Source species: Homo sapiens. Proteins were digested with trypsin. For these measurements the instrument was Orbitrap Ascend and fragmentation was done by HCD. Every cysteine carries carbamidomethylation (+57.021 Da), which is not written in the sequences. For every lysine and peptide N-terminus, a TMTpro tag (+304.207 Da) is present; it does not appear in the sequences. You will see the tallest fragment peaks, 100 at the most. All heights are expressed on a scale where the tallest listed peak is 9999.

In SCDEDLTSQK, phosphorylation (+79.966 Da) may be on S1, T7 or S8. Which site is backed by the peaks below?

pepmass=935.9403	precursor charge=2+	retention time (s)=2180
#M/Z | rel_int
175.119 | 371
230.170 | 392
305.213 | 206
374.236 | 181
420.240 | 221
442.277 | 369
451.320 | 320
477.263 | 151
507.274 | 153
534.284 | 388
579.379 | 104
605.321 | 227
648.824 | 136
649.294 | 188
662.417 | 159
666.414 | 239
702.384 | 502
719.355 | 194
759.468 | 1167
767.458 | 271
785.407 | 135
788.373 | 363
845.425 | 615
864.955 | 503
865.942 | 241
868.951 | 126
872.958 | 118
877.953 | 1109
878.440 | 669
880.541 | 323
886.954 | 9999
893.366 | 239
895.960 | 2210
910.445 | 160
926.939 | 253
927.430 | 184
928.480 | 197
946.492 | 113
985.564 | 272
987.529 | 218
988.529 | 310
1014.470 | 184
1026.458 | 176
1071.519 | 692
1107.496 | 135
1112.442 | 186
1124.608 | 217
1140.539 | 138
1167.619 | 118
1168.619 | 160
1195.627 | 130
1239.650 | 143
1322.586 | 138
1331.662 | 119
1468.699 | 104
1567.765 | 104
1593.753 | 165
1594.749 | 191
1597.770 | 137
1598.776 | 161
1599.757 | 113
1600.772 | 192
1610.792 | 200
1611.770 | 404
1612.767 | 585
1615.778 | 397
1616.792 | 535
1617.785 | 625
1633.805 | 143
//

Position of the modification: S1. Written out: S(ph)CDEDLTSQK. Take y4 at 767.458, y5 at 880.541 and y7 at 1124.608: this evidence fits S1 and not T7. A fit to y3 at 666.414, y4 at 767.458 and y5 at 880.541 is obtained with S1 and not with S8.

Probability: 0.99
Identified fragments:
305.21	cleaved tag
451.32	y1
579.38	y2
649.29	b3-H3PO4
666.41	y3
767.46	y4
880.54	y5
886.95	precursor-H3PO4++
893.37	b5-H3PO4
926.94	precursor-H2O++
927.43	precursor-NH3++
1107.50	b7-H3PO4
1124.61	y7
1239.65	y8
1322.59	b9-H3PO4